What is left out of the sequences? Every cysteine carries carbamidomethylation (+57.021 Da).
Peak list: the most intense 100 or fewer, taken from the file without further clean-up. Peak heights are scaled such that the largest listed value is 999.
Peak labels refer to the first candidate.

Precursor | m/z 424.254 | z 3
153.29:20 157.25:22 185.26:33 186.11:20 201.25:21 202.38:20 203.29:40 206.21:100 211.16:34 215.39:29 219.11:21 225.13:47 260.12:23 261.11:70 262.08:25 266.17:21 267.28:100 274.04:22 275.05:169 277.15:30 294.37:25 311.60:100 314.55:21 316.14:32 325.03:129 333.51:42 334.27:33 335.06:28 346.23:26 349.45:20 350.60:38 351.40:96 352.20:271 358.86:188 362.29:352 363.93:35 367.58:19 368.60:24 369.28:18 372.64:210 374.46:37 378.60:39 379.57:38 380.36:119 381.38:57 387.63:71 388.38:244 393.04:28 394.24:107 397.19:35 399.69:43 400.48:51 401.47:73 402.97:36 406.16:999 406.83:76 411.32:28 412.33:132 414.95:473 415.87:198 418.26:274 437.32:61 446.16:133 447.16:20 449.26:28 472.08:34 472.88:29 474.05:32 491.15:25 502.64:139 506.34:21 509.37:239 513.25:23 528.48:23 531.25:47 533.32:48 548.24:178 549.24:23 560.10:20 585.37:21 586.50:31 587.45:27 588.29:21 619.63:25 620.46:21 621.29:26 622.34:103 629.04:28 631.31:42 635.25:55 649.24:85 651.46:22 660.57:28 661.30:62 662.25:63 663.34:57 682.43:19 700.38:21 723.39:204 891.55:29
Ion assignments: 267.28 -> y3 | 311.60 -> y6(2+) | 325.03 -> b6(2+) | 352.20 -> b3 | 362.29 -> y7(2+) | 372.64 -> b7-18(2+) | 380.36 -> y4 | 418.26 -> precursor-18(3+) | 446.16 -> b8(2+) | 449.26 -> b4 | 509.37 -> y5 | 548.24 -> b5 | 549.24 -> b5 iso1 | 622.34 -> y6 | 649.24 -> b6 | 723.39 -> y7 | 891.55 -> b8
Interpretation: HLTPVTLELGGK[Label:13C(6)]
Est. probability: 0.99
Chemical formula: C51[13C]6H97N15O17 | Calculated monoisotopic mass: 1269.7388 Da | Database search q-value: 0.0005 | Observed mass: 1269.740 Da | Residues the ladder does not order: H1-T3, G10-K12

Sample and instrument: The sample comes from Mus musculus. Sample conditions: strain: TtT/GF; material: cultured cells; silac mix: vehicle (light) and SB431542 TGFβ receptor I inhibitor (heavy); fraction: fraction 12. Protein digestion was performed with trypsin. Instrument | LTQ Orbitrap. MS2 resolution: low (0.5 m/z tolerance).